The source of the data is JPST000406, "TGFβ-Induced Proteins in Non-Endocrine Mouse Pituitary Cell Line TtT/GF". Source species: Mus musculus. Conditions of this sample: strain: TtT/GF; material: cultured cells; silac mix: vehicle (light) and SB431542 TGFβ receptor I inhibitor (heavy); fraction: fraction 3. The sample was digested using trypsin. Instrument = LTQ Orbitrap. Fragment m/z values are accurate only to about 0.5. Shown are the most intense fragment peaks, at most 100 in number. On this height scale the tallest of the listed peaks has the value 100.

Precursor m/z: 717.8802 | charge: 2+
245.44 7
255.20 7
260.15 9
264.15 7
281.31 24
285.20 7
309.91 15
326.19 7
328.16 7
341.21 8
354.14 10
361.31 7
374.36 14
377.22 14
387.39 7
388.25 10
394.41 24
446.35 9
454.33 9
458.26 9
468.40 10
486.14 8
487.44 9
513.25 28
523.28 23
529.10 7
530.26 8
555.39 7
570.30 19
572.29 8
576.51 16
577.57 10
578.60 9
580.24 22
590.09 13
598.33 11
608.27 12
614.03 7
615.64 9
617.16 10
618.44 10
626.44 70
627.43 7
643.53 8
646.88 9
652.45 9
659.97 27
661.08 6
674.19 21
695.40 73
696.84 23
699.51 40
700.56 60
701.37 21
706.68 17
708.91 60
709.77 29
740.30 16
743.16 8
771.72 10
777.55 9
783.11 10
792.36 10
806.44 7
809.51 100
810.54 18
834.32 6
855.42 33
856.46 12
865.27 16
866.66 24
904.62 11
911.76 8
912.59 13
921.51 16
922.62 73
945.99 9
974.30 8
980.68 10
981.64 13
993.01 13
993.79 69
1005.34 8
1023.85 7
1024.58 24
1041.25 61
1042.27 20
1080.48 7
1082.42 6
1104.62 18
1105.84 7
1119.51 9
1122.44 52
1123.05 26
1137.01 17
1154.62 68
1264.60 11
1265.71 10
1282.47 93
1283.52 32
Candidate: GAAIEALNDGELQK[Label:13C(6)] 0.99
Formula: C54[13C]6H101N17O23 | Theoretical neutral mass: 1433.7458 Da | Precursor mass error: +0.1 ppm | Matched intensity: 52% | Bond coverage: 11 of 13 | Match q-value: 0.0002 | Protein match: Hsc70-interacting protein (St13, Q99L47) | Protein positions: 118-131 | Protein's organism: Mus musculus | Neutral mass: 1433.746 Da | Order not fixed by the main ion series: G1-A3
Peak annotations: 281.31 [y2 +QK[Label:13C(6)]]; 394.41 [y3 +L]; 523.28 [y4 +E]; 580.24 [y5 +G]; 695.40 [y6 +D]; 809.51 [y7 +N]; 922.62 [y8 +L]; 993.79 [y9 +A]; 1122.44 [y10 +E]; 618.44 [y11 2+ +I]; 513.25 [b6]; 626.44 [b7 +L]; 740.30 [b8 +N]; 855.42 [b9 +D]; 912.59 [b10 +G]; 1154.62 [b12 +EL]; 1282.47 [b13 +Q]; 264.15 [y2-NH3]; 377.22 [y3-NH3]; 1104.62 [y10-H2O]; 1024.58 [b11-NH3]; 1264.60 [b13-H2O]; 285.20 [a4]; 708.91 [precursor-H2O 2+]; 627.43 [b7 isotope]; 810.54 [y7 isotope]; 856.46 [b9 isotope]; 1265.71 [b13-H2O isotope]; 1283.52 [b13 isotope]